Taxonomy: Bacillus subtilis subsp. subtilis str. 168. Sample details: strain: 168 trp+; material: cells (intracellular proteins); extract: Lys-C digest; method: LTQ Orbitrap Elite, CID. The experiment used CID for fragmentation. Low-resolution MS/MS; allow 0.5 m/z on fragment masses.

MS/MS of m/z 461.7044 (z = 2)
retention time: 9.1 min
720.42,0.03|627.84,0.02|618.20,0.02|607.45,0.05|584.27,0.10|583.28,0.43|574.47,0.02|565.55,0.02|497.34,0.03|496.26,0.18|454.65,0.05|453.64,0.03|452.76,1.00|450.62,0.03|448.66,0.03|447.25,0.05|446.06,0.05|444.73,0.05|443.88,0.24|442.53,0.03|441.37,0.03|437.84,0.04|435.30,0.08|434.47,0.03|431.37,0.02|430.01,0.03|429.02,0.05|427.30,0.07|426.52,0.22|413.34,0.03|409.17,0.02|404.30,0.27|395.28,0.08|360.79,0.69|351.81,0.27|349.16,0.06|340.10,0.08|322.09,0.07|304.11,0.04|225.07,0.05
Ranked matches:
#1 DSHSFSSR 99%
Molecular formula: C37H55N13O15
Precursor error: +0.2 ppm
Backbone bonds with an ion: 5 of 7
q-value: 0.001
Protein: Uncharacterized protein YuiA (yuiA, O32110)
Organism: Bacillus subtilis
Precursor neutral mass: 921.394 Da
Fragment ions:
mz,ion
452.76,parent-H2O++
360.79,y6++
583.28,y5+
351.81,y6-H2O++
404.30,y7++
496.26,y4+
584.27,y5+ iso1
340.10,b3+
395.28,y7-H2O++
322.09,b3-H2O+
349.16,y3+
720.42,y6+
497.34,y4+ iso1
409.17,b4-H2O+